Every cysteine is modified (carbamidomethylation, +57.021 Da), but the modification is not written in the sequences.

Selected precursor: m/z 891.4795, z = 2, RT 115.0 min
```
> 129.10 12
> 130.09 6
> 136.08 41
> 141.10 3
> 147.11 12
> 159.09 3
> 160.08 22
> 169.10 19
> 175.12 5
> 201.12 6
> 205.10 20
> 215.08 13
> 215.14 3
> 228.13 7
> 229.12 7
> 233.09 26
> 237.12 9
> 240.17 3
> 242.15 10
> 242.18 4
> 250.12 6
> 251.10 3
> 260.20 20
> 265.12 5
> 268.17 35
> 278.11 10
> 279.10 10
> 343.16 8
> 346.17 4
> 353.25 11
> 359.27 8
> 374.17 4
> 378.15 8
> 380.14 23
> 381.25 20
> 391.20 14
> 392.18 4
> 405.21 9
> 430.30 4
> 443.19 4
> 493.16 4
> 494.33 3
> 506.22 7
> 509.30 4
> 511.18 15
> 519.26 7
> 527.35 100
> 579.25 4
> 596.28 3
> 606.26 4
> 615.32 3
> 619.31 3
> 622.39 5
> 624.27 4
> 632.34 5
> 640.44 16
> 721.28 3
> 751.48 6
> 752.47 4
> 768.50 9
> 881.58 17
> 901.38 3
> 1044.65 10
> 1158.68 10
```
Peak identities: 147.11 = y1 +K, 260.20 = y2 +L, 359.27 = y3 +V, 430.30 = y4 +A, 527.35 = y5 +P, 640.44 = y6 +I, 768.50 = y7 +Q, 881.58 = y8 +L, 1044.65 = y9 +Y, 1158.68 = y10 +N, 233.09 = b2 +MT, 511.18 = b4 +YD, 624.27 = b5 +L, 901.38 = b7 +NY, 129.10 = y1-H2O, 130.09 = y1-NH3, 242.18 = y2-H2O, 215.08 = b2-H2O, 378.15 = b3-H2O, 606.26 = b5-H2O, 721.28 = b6-NH3, 205.10 = a2, 596.28 = a5, 141.10 = internal-PA-CO, 169.10 = internal-PA, 201.12 = internal-DL-CO, 228.13 = internal-LN, 229.12 = internal-DL, 237.12 = internal-TY-CO, 242.15 = internal-LQ, 250.12 = internal-NY-CO, 265.12 = internal-TY, 268.17 = internal-PAV, 278.11 = internal-NY, 279.10 = internal-YD, 343.16 = internal-DLN, 380.14 = internal-TYD, 381.25 = internal-IPAV, 391.20 = internal-LNY, 392.18 = internal-YDL, 405.21 = internal-YLQ, 506.22 = internal-YDLN, 519.26 = internal-NYLQ, 136.08 = imm(Y)
Interpretation: MTYDLNYLQIPAVLK [0.99]
Chemical formula: C83H132N18O23S; Precursor error: +0.6 ppm; Matched intensity: 85%; Backbone bonds with an ion: 12 of 14; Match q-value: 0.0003; Measured neutral mass: 1780.944 Da; Residues whose order the peaks leave open: M1-T2, Y3-D4

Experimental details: Sample details: organism: human gut metagenome; material: feces. Proteolysis: trypsin. MS/MS acquired on Q Exactive HF.